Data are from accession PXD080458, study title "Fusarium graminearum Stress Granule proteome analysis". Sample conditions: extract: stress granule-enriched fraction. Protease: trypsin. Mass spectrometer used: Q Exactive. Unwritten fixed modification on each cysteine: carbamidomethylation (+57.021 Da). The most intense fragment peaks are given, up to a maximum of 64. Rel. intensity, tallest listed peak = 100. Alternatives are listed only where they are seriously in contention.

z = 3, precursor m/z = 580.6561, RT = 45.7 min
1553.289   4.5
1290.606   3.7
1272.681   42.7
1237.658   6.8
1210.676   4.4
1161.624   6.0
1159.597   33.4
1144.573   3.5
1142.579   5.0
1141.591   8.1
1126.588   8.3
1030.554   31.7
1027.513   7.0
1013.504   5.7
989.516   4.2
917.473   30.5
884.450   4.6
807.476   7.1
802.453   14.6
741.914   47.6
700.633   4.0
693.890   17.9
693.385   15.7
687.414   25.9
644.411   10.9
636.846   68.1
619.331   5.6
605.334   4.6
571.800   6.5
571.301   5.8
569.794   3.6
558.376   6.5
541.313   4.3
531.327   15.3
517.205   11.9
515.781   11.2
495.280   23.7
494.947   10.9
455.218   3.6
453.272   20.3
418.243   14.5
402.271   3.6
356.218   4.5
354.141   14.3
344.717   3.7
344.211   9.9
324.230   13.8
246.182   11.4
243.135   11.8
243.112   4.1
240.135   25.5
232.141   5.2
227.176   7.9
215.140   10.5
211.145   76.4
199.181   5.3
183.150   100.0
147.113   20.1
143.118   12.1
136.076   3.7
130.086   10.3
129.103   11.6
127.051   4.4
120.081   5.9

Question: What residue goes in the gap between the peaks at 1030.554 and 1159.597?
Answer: The two peaks differ by 129.043; this matches glutamate (E), residue mass 129.043.

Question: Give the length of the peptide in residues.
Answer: 16 residues long.

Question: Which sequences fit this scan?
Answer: GSIPIIEIDDERGVVK (confidence 0.99)

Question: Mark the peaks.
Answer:
147.113,y1
246.182,y2
402.271,y4
558.376,y5
687.414,y6
344.211,y6^2
917.473,y8
1030.554,y9
515.781,y9^2
1159.597,y10
1272.681,y11
636.846,y11^2
693.385,y12^2
741.914,y13^2
494.947,y13^3
129.103,y1-18
130.086,y1-17
1141.591,y10-18
1142.579,y10-17
571.301,y10-18^2
127.051,b2-18
240.135,b3-18
183.150,IP-28 internal
199.181,II-28 internal
211.145,IP internal
215.140,IE-28 internal
227.176,II internal
243.135,IE internal
324.230,IPI internal
356.218,IIE internal
453.272,PIIE internal
571.800,y10-18^2 M+1
693.890,y12^2 M+1